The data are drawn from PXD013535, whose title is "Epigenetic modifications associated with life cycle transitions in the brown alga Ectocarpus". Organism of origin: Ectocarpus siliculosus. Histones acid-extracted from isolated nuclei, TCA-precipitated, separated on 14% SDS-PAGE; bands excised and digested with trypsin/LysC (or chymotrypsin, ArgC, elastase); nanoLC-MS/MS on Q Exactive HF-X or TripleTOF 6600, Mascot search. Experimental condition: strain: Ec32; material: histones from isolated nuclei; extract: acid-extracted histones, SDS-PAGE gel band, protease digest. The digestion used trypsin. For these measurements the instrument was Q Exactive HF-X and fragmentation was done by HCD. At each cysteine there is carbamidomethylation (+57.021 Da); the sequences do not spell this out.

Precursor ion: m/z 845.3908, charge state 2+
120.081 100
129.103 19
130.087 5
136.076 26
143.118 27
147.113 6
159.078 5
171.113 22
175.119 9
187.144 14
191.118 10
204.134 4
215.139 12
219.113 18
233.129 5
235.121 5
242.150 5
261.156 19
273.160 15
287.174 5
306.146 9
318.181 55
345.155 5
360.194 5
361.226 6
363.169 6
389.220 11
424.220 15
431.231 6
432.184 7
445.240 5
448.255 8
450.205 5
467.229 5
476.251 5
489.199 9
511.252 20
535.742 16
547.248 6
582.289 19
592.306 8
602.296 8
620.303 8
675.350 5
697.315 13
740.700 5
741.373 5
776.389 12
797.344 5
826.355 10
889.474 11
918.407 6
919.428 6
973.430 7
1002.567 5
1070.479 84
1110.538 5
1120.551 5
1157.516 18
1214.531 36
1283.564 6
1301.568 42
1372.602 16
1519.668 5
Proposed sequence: GIFASGSPFEDASYGGK (very strong)
Molecular formula: C76H108N18O26; Precursor error: -0.7 ppm; Bonds covered: 15 of 16; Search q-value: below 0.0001; From protein: Malic enzyme NAD-binding domain-containing protein (Esi_0061_0053, D8LQY2); Protein's organism: Ectocarpus siliculosus; Neutral mass: 1688.767 Da; Residues whose order the peaks leave open: G1-I2
Matched peaks:
| m/z | ion |
|---|---|
| 120.081 | imm(F) |
| 129.103 | y1-H2O |
| 130.087 | y1-NH3 |
| 136.076 | imm(Y) |
| 143.118 | a2 |
| 147.113 | y1 |
| 159.078 | AS internal |
| 171.113 | b2 |
| 191.118 | FA-CO internal |
| 204.134 | y2 |
| 219.113 | FA internal |
| 261.156 | y3 |
| 306.146 | FAS internal |
| 318.181 | b3 |
| 361.226 | a4 |
| 363.169 | FASG internal |
| 389.220 | b4 |
| 424.220 | y4 |
| 448.255 | a5 |
| 476.251 | b5 |
| 489.199 | PFED internal |
| 511.252 | y5 |
| 535.742 | y10 2+ |
| 582.289 | y6 |
| 592.306 | a7 |
| 602.296 | b7-H2O |
| 620.303 | b7 |
| 697.315 | y7 |
| 826.355 | y8 |
| 973.430 | y9 |
| 1070.479 | y10 |
| 1157.516 | y11 |
| 1214.531 | y12 |
| 1283.564 | y13-H2O |
| 1301.568 | y13 |
| 1372.602 | y14 |
| 1519.668 | y15 |